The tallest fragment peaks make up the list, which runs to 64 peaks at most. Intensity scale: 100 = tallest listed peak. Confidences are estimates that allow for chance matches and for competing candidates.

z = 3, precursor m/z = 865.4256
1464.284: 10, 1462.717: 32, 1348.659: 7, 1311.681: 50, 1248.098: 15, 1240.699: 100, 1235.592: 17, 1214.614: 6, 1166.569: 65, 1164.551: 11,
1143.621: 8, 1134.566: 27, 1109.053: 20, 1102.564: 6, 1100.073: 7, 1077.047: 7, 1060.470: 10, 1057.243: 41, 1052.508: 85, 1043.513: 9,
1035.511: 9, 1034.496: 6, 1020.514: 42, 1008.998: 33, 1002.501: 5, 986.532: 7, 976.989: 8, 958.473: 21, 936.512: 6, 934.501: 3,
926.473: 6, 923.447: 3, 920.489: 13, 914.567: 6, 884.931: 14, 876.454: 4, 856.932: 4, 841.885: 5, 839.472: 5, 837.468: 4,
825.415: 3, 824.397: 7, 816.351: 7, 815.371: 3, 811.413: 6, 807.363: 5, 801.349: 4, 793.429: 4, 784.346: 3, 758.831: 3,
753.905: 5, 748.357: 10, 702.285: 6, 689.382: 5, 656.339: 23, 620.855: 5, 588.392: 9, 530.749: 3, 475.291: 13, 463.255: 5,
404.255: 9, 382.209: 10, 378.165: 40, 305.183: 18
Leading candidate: VYDISTFM[+15.9949]DEHPGGDNVLLAVTGK
Match confidence: secure
Not ruled out: none close
Modifications: oxidation on M8
Precursor error: +6.9 ppm
Matched intensity: 61%
Bond coverage: 16 of 23
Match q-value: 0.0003
Residues whose order the peaks leave open: G13-D15, N16-L19, T22-K24
Labelled peaks: {"305.183": "y3", "378.165": "b3", "404.255": "y4", "475.291": "y5", "620.855": "y13²⁺", "689.382": "y14²⁺", "753.905": "y15²⁺", "811.413": "y16²⁺", "884.931": "y17²⁺", "914.567": "y9", "926.473": "y18-CH4SO²⁺", "958.473": "y18²⁺", "976.989": "y19-CH4SO²⁺", "1008.998": "y19²⁺", "1020.514": "y20-CH4SO²⁺", "1043.513": "y20-H2O²⁺", "1052.508": "y20²⁺", "1060.470": "b19²⁺", "1077.047": "y21-CH4SO²⁺", "1109.053": "y21²⁺", "1134.566": "y22-CH4SO²⁺", "1143.621": "y12", "1166.569": "y22²⁺", "1240.699": "y13", "1248.098": "y23²⁺"}

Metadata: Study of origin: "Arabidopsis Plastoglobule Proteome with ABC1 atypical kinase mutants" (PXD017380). Sample from Arabidopsis thaliana. Conditions of this sample: strain: Col-0; time: 2.5 weeks growth; medium: soil, 16 hour photoperiod. Enzymatic digestion was performed using trypsin. MS/MS acquired on Q Exactive.